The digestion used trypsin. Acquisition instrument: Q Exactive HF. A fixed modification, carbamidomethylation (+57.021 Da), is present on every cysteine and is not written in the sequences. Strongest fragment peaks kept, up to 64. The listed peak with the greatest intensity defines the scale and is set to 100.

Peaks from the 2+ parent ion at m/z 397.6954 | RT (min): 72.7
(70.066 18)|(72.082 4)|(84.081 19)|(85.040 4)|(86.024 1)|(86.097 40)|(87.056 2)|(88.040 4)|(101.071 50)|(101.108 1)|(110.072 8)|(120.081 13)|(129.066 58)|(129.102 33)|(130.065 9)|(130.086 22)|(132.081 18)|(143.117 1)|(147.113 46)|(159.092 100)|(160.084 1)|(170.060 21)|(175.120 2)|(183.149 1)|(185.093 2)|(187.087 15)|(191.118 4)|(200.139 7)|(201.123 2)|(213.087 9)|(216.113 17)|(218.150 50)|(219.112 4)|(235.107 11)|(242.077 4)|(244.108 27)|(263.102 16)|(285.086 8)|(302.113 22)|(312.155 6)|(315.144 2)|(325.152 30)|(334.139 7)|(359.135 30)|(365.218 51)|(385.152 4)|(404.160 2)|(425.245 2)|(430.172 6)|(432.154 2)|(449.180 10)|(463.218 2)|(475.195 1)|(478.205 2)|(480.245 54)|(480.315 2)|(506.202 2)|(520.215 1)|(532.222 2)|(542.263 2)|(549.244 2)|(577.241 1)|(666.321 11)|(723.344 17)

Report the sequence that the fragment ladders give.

Precursor m/z 397.6954, charge 2+, neutral mass 793.376 Da.

y ions, from the C-terminus, starting at water plus a proton (19.018):
y1 147.113: +128.095 = K
y2 218.150: +71.037 = A
y3 365.218: +147.068 = F
y4 480.245: +115.027 = D
y5 666.321: +186.076 = W
y6 723.344: +57.023 = G
From the last y ion up to MH+: 71.04 = A

b series read N-terminus first; origin at a proton (1.007):
b? 129.066: +128.059 = a gap that may be Q, or A + G (this step gives no order)
b? 315.144: +186.078 = W
b? 430.172: +115.028 = D
b? 577.241: +147.069 = F
From the last b ion to the whole peptide (MH+ - H2O): 199.13 = a gap that may be A + K (this step gives no order)

The matched peptide is AGWDFAK, calculated mass 793.376 Da.

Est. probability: 0.99
Fragment annotation:
84.081: imm K-NH3
88.040: imm D
101.071: a2
101.108: imm K
120.081: imm F
129.066: b2
129.102: y1-H2O
130.086: y1-NH3
147.113: y1
159.092: imm W
191.118: int. FA-CO
200.139: y2-H2O
201.123: y2-NH3
216.113: int. GW-CO
218.150: y2
219.112: int. FA
235.107: int. DF-CO
244.108: int. GW
263.102: int. DF
302.113: int. WD
315.144: b3
325.152: y5-NH3++
334.139: int. DFA
359.135: int. GWD
365.218: y3
430.172: b4
449.180: int. WDF
463.218: y4-NH3
480.245: y4
506.202: int. GWDF
520.215: int. WDFA
549.244: a5
577.241: b5
666.321: y5
723.344: y6